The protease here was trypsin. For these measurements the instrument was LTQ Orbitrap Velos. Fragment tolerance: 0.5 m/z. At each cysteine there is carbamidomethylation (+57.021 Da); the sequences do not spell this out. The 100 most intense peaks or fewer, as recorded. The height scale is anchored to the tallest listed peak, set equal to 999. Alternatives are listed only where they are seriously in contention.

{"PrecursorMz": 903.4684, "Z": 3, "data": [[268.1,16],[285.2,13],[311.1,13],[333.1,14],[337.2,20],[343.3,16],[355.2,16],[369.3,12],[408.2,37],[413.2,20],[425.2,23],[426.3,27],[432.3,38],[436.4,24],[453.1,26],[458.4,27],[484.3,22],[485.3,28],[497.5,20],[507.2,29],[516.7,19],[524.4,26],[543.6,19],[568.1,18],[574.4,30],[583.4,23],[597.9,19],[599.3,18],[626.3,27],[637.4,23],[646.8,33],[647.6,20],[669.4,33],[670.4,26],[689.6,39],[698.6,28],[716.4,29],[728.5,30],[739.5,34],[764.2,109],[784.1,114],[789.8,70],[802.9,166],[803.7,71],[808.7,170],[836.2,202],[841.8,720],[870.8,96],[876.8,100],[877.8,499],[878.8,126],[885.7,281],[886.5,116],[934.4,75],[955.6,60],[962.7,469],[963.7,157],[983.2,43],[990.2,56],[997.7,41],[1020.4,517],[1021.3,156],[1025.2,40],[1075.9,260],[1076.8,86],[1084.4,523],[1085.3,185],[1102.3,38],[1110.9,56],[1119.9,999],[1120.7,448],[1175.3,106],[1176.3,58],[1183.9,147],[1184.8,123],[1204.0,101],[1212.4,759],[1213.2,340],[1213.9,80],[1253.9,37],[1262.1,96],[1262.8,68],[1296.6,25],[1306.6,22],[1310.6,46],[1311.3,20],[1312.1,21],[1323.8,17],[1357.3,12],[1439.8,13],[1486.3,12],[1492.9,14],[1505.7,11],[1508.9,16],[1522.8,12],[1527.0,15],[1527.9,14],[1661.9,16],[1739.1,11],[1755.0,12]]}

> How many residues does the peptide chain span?
Residue count: 27.

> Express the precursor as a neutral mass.
Result 2707.383 Da; calc: (m/z − 1.00728) × 3.

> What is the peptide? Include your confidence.
VSVGQAQDGIGAVSFVYDKAGQVVEGK (secure, 99%)

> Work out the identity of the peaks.
432.3 (y4), 716.4 (y7), 458.4 (y9²⁺), 1439.8 (y13), 764.2 (y14²⁺), 877.8 (y17²⁺), 962.7 (y19²⁺), 1020.4 (y20²⁺), 1084.4 (y21²⁺), 1119.9 (y22²⁺), 1183.9 (y23²⁺), 1212.4 (y24²⁺), 808.7 (y24³⁺), 1262.1 (y25²⁺), 841.8 (y25³⁺), 870.8 (y26³⁺), 955.6 (b10), 1075.9 (y21-NH3²⁺), 453.1 (b5-H2O), 524.4 (b6-H2O), 626.3 (b14-H2O²⁺)

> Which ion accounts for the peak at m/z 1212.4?
The annotation at m/z 1212.4 is y24²⁺, which stands for the last 24 residues (GQAQDGIGAVSFVYDKAGQVVEGK), charge 2+.

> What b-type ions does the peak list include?
b10.

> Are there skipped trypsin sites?
The count is 1, after K19.

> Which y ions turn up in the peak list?
y4, y7, y9, y13, y14, y17, y19, y20, y21, y22, y23, y24, y25 and y26.